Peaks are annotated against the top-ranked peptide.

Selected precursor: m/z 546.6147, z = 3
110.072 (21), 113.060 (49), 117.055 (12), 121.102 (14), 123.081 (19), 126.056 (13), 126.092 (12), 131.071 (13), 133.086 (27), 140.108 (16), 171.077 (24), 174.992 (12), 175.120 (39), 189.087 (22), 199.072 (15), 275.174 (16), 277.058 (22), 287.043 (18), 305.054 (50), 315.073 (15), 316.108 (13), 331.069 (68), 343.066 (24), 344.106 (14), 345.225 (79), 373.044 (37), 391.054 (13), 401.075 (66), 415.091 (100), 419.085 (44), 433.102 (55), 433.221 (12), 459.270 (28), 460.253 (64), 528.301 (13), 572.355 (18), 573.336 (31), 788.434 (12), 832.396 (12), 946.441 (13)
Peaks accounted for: 175.120 -> y1, 573.336 -> y4, 189.087 -> a2, 110.072 -> immonium H, 199.072 -> b2-H2O, 946.441 -> b9-H2O, 788.434 -> y6, 832.396 -> b8-H2O
Call: ESPLHGTQNTINK(+43.01)R (0.40)

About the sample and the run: The sample is from Homo sapiens. Conditions of this sample: strain: HEK293T; material: cell lysate pulldown; extract: neutravidin affinity pulldown. The proteins were cleaved with trypsin. Instrument = Orbitrap Exploris 480. Fragment m/z values are singly charged equivalents where a charge could be assigned, and as recorded otherwise.